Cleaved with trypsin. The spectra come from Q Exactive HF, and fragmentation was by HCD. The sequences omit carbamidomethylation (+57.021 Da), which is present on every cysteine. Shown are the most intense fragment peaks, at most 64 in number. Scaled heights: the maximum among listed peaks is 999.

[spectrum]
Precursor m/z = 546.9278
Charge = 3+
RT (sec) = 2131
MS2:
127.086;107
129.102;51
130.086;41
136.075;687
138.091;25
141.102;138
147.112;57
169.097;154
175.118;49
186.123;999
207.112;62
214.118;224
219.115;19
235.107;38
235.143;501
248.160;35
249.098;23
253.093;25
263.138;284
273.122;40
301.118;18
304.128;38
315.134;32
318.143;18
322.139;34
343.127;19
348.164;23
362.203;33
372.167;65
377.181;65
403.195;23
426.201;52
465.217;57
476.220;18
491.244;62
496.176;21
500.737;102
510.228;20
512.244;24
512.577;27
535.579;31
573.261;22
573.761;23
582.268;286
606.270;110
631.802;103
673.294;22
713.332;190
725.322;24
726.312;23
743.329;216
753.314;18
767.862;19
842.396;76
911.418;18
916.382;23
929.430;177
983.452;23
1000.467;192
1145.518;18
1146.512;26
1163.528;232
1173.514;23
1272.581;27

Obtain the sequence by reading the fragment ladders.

From precursor m/z 546.9278 and charge 3+, the neutral mass comes to 1637.762 Da.

Start at 19.018 (water plus a proton) and follow the y series from the C-terminus:
y1 147.112: +128.094 = K
y2 248.160: +101.048 = T
y3 362.203: +114.043 = N
y4 491.244: +129.041 = E
y5 606.270: +115.026 = D
y6 743.329: +137.059 = H
y7 842.396: +99.067 = V
y8 929.430: +87.034 = S
y9 1000.467: +71.037 = A
y10 1163.528: +163.061 = Y
Going from the last y ion to the whole peptide (MH+): 475.24 = residues left unassigned

Reading from the N-terminal end, the b series starts at a proton (1.007):
b2 214.118: +213.111 = possibly G + R, or N + V
b3 377.181: +163.063 = Y

Joining the ladders at b 377.181 and y 1163.528: 99.07 = V

These steps get as far as <213.111>YVYASVHDENTK, leaving the gaps open.

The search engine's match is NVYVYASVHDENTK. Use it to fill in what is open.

213.111: NV, 213.111 by calculation
The peptide's calculated mass is 1637.769 Da.

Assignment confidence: 0.99
Explained peaks: 129.102 is y1-H2O, 130.086 is y1-NH3, 136.075 is Y immonium, 147.112 is y1, 186.123 is a2, 207.112 is YA-CO internal, 214.118 is b2, 235.107 is YA internal, 235.143 is VY-CO internal, 248.160 is y2, 253.093 is HD internal, 263.138 is VY internal, 304.128 is YAS-H2O internal, 322.139 is YAS internal, 362.203 is y3, 372.167 is y6++, 377.181 is b3, 426.201 is YVY internal, 465.217 is y8++, 491.244 is y4, 496.176 is HDEN internal, 500.737 is y9++, 573.261 is y10-H2O++, 573.761 is y10-H2O++ iso1, 582.268 is y10++, 606.270 is y5, 631.802 is y11++, 713.332 is y12++, 725.322 is y6-H2O, 743.329 is y6, 842.396 is y7, 911.418 is y8-H2O, 929.430 is y8, 1000.467 is y9, 1145.518 is y10-H2O, 1163.528 is y10